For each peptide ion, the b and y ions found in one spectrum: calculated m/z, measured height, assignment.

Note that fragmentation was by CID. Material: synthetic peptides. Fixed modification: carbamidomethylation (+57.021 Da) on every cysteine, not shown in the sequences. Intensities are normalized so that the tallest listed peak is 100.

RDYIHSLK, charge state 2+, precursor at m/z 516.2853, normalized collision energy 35
(147.113,2)(y_1) (260.197,14)(y_2) (272.135,12)(b_2) (299.190,1)(y_5^2) (343.174,33)(b_5^2)
(347.229,33)(y_3) (380.721,1)(y_6^2) (386.690,100)(b_6^2) (435.199,7)(b_3) (443.233,49)(b_7^2)
(484.288,19)(y_4) (548.283,32)(b_4) (597.372,3)(y_5) (685.342,65)(b_5) (760.435,16)(y_6)
(772.374,36)(b_6) (875.462,6)(y_7) (885.458,73)(b_7)

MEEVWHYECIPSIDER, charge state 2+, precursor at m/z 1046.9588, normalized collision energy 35
(304.162,14)(y_2) (390.133,6)(b_3) (419.188,5)(y_3) (489.201,5)(b_4) (495.240,1)(y_8^2)
(532.273,2)(y_4) (552.726,2)(b_8^2) (619.305,4)(y_5) (632.742,1)(b_9^2) (641.293,1)(y_10^2)
(675.281,7)(b_5) (689.284,1)(b_10^2) (709.822,19)(y_11^2) (716.357,100)(y_6) (781.326,1)(b_12^2)
(802.862,12)(y_12^2) (812.340,28)(b_6) (829.441,14)(y_7) (837.868,1)(b_13^2) (852.396,7)(y_13^2)
(916.917,19)(y_14^2) (959.903,1)(b_15^2) (975.403,29)(b_7) (981.439,3)(y_15^2) (989.472,29)(y_8)
(1104.446,20)(b_8) (1118.515,56)(y_9) (1264.476,19)(b_9) (1281.578,96)(y_10) (1377.560,59)(b_10)
(1418.637,70)(y_11) (1474.613,3)(b_11) (1561.645,1)(b_12) (1604.716,22)(y_12) (1674.729,5)(b_13)
(1703.785,1)(y_13) (1789.756,30)(b_14) (1832.827,1)(y_14) (1918.799,5)(b_15) (1961.870,1)(y_15)

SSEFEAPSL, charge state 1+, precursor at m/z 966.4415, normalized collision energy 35
(304.114,1)(b_3) (316.187,12)(y_3) (387.224,15)(y_4) (451.182,2)(b_4) (516.266,4)(y_5)
(580.225,4)(b_5) (651.262,100)(b_6) (663.335,5)(y_6) (748.315,8)(b_7) (792.377,2)(y_7)
(835.347,16)(b_8) (879.409,1)(y_8)

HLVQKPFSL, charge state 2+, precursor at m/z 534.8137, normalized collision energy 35
(219.134,7)(y_2) (251.150,51)(b_2) (296.179,1)(y_5^2) (350.219,10)(b_3) (352.216,2)(b_6^2)
(360.208,1)(y_6^2) (366.202,2)(y_3) (409.742,2)(y_7^2) (425.750,18)(b_7^2) (463.255,17)(y_4)
(466.284,3)(y_8^2) (469.266,100)(b_8^2) (478.277,27)(b_4) (591.350,10)(y_5) (606.372,10)(b_5)
(703.425,4)(b_6) (719.409,14)(y_6) (818.477,73)(y_7) (850.493,4)(b_7) (931.561,15)(y_8)
(937.525,7)(b_8)

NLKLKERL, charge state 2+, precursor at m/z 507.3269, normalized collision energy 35
(228.134,20)(b_2) (235.160,1)(b_4^2) (273.174,1)(y_4^2) (288.203,13)(y_2) (299.208,1)(b_5^2)
(329.716,2)(y_5^2) (356.229,8)(b_3) (363.729,1)(b_6^2) (393.763,72)(y_6^2) (417.246,22)(y_3)
(441.780,77)(b_7^2) (469.313,27)(b_4) (545.341,62)(y_4) (597.408,2)(b_5) (658.425,100)(y_5)
(726.451,6)(b_6) (786.520,42)(y_6) (882.552,5)(b_7) (899.604,1)(y_7)

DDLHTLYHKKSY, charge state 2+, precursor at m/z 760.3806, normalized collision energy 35
(231.061,1)(b_2) (269.113,2)(y_2) (344.145,1)(b_3) (348.172,1)(b_6^2) (397.208,18)(y_3)
(413.216,1)(y_6^2) (481.204,14)(b_4) (498.233,3)(b_8^2) (520.282,2)(y_8^2) (525.303,18)(y_4)
(562.280,23)(b_9^2) (582.252,12)(b_5) (588.812,21)(y_9^2) (626.328,79)(b_10^2) (645.354,100)(y_10^2)
(662.362,20)(y_5) (669.844,26)(b_11^2) (695.336,12)(b_6) (702.867,51)(y_11^2) (825.425,24)(y_6)
(858.399,19)(b_7) (938.509,16)(y_7) (995.458,19)(b_8) (1039.557,31)(y_8) (1123.553,33)(b_9)
(1176.616,4)(y_9) (1251.648,2)(b_10) (1289.700,1)(y_10) (1338.680,1)(b_11)

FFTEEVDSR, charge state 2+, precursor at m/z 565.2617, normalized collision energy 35
(175.119,1)(y_1) (262.151,23)(y_2) (295.144,24)(b_2) (303.148,1)(y_5^2) (367.669,1)(y_6^2)
(377.178,10)(y_3) (396.192,9)(b_3) (418.193,5)(y_7^2) (476.246,13)(y_4) (491.727,3)(y_8^2)
(525.234,5)(b_4) (605.289,19)(y_5) (654.277,5)(b_5) (734.332,19)(y_6) (753.345,6)(b_6)
(835.379,100)(y_7) (868.372,12)(b_7) (955.404,1)(b_8) (982.448,3)(y_8)

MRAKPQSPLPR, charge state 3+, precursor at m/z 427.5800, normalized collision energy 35
(175.119,9)(y_1) (180.097,1)(b_3^2) (241.658,8)(y_4^2) (244.144,1)(b_4^2) (272.172,12)(y_2)
(288.149,6)(b_2) (292.671,5)(b_5^2) (349.203,35)(y_6^2) (356.700,4)(b_6^2) (359.186,22)(b_3)
(385.256,9)(y_3) (397.730,21)(y_7^2) (400.216,15)(b_7^2) (448.742,1)(b_8^2) (482.309,100)(y_4)
(487.281,25)(b_4) (497.296,11)(y_9^2) (505.284,15)(b_9^2) (553.811,6)(b_10^2) (569.341,57)(y_5)
(575.346,4)(y_10^2) (584.334,2)(b_5) (697.399,5)(y_6) (712.392,3)(b_6) (794.452,4)(y_7)
(799.424,2)(b_7) (1009.561,1)(b_9)

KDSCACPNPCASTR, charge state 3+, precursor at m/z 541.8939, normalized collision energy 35
(175.119,1)(y_1) (182.103,1)(y_3^2) (217.622,1)(y_4^2) (244.129,1)(b_2) (246.100,1)(b_4^2)
(276.167,1)(y_2) (281.618,1)(b_5^2) (297.637,1)(y_5^2) (331.161,1)(b_3) (346.163,100)(y_6^2)
(361.633,5)(b_6^2) (363.199,9)(y_3) (403.185,1)(y_7^2) (410.160,1)(b_7^2) (434.236,19)(y_4)
(451.711,46)(y_8^2) (467.181,20)(b_8^2) (491.192,2)(b_4) (515.708,7)(b_9^2) (531.726,10)(y_9^2)
(562.229,9)(b_5) (567.245,2)(y_10^2) (594.266,15)(y_5) (595.723,8)(b_10^2) (631.242,5)(b_11^2)
(647.260,1)(y_11^2) (674.758,1)(b_12^2) (690.776,1)(y_12^2) (691.319,65)(y_6) (722.260,40)(b_6)
(725.281,1)(b_13^2) (748.290,1)(y_13^2) (805.362,2)(y_7) (819.312,1)(b_7) (902.415,5)(y_8)
(933.355,30)(b_8) (1062.446,1)(y_9) (1133.483,1)(y_10) (1293.513,1)(y_11)

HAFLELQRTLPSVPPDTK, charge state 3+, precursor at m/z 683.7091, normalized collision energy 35
(209.103,12)(b_2) (235.132,3)(b_4^2) (248.160,26)(y_2) (279.150,1)(y_5^2) (356.172,15)(b_3)
(356.195,15)(b_6^2) (363.187,1)(y_3) (372.200,20)(y_7^2) (420.727,12)(y_8^2) (460.240,6)(y_4)
(469.256,10)(b_4) (477.269,4)(y_9^2) (498.275,8)(b_8^2) (548.799,47)(b_9^2) (557.293,64)(y_5)
(598.298,25)(b_5) (605.341,100)(b_10^2) (605.843,100)(y_11^2) (653.867,44)(b_11^2) (656.361,66)(y_6)
(669.872,10)(y_12^2) (697.383,20)(b_12^2) (711.382,12)(b_6) (726.414,24)(y_13^2) (743.393,11)(y_7)
(746.917,45)(b_13^2) (790.936,26)(y_14^2) (795.444,17)(b_14^2) (839.441,21)(b_7) (840.446,84)(y_8)
(847.478,57)(y_15^2) (901.483,55)(b_16^2) (952.007,33)(b_17^2) (953.530,6)(y_9) (956.531,72)(y_17^2)
(995.542,4)(b_8) (1054.578,8)(y_10) (1096.590,8)(b_9) (1209.674,30)(b_10) (1210.679,16)(y_11)
(1306.727,1)(b_11) (1338.738,2)(y_12) (1393.759,2)(b_12) (1492.827,16)(b_13)

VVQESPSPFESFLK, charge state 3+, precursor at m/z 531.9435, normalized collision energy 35
(199.144,9)(b_2) (204.136,1)(y_3^2) (247.652,1)(y_4^2) (260.197,2)(y_2) (312.174,1)(y_5^2)
(327.203,5)(b_3) (407.265,2)(y_3) (434.234,100)(y_7^2) (456.245,4)(b_4) (477.750,28)(y_8^2)
(494.297,28)(y_4) (526.277,1)(y_9^2) (543.277,8)(b_5) (569.793,1)(y_10^2) (623.340,17)(y_5)
(634.314,3)(y_11^2) (640.330,17)(b_6) (727.362,14)(b_7) (770.408,12)(y_6) (824.415,1)(b_8)
(867.461,23)(y_7) (954.493,3)(y_8) (971.483,1)(b_9) (1100.526,1)(b_10) (1138.578,1)(y_10)
(1187.558,1)(b_11)